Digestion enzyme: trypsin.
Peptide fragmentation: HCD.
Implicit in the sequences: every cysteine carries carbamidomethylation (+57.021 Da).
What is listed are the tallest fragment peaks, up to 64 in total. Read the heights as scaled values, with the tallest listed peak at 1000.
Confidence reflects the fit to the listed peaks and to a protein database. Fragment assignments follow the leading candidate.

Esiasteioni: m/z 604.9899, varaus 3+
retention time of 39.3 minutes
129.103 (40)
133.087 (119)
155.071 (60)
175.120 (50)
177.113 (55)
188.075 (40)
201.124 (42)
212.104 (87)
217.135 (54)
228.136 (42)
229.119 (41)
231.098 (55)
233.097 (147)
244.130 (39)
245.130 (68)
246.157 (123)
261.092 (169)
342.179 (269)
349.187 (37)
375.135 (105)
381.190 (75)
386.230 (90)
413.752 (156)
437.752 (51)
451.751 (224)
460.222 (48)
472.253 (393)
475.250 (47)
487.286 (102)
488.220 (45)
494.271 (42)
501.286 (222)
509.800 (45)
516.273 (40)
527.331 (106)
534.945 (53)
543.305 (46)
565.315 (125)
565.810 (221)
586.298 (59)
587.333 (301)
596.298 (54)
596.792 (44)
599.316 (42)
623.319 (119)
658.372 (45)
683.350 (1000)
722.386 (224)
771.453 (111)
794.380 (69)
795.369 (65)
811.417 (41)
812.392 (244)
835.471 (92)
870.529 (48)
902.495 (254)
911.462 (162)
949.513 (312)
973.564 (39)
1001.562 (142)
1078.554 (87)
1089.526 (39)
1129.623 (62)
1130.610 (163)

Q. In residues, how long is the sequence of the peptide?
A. The peptide has 15 residues.

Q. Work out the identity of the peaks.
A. [(175.120, "y1"), (201.124, "int VQ(deam)-CO"), (212.104, "int PN"), (217.135, "int PF-CO"), (229.119, "int VQ(deam)"), (245.130, "int PF"), (246.157, "y2"), (342.179, "y6++"), (386.230, "b6++"), (451.751, "b7++"), (472.253, "y4"), (501.286, "b8++"), (527.331, "b4"), (565.810, "b9++"), (586.298, "y5"), (599.316, "precursor-NH3+++"), (683.350, "y6"), (771.453, "b6"), (794.380, "y7-H2O"), (795.369, "y7-NH3"), (812.392, "y7"), (902.495, "b7"), (911.462, "y8"), (973.564, "a8"), (1001.562, "b8"), (1130.610, "b9")]

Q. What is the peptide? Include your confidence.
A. KRLEPFMVQ(deam)PNPEAR
Reliability: secure

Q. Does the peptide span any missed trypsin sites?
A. Yes: after K1 and R2 (2 in all).